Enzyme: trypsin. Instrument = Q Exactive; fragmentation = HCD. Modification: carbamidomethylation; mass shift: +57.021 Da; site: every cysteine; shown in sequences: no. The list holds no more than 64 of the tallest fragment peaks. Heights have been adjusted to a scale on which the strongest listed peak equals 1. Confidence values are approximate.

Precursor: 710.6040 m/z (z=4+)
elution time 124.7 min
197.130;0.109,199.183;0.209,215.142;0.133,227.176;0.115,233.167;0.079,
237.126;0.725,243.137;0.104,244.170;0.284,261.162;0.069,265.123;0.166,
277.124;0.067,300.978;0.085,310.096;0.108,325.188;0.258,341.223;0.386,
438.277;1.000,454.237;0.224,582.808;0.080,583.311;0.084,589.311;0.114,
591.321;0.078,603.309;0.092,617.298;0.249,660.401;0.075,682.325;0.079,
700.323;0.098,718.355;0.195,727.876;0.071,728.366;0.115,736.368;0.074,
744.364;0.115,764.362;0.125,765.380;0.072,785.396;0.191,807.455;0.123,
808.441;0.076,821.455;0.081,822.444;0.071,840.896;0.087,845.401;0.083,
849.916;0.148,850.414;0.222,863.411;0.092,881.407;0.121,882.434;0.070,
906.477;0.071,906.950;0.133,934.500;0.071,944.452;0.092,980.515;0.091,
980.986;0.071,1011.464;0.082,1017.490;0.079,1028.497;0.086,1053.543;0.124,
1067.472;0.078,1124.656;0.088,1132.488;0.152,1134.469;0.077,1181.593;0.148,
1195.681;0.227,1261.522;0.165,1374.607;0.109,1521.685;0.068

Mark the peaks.
244.170 [y2], 341.223 [y3], 438.277 [y4], 1053.543 [y9], 591.321 [y10++], 727.876 [y12++], 785.396 [y13++], 849.916 [y14++], 265.123 [b2], 589.311 [b5], 718.355 [b6], 881.407 [b7], 1028.497 [b8], 582.808 [y10-NH3++], 840.896 [y14-H2O++], 700.323 [b6-H2O], 863.411 [b7-H2O], 1011.464 [b8-NH3], 237.126 [a2], 197.130 [internal PV], 215.142 [internal LE-CO], 233.167 [internal FL-CO], 243.137 [internal LE], 261.162 [internal FL], 454.237 [internal PVQE], 617.298 [internal PVQEY], 583.311 [y10-NH3++ iso1], 850.414 [y14++ iso1]

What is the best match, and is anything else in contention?
TYPVQEYFLEDCIQMTHFVPPPK
Certainty: 99%

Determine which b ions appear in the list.
b2, b5, b6, b7 and b8.

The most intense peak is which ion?
The peak at m/z 438.277 is assigned to y4, which represents the last 4 residues (PPPK), charge 1+.

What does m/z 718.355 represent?
Peak at m/z 718.355, assigned b6: the first 6 residues (TYPVQE), charge 1+.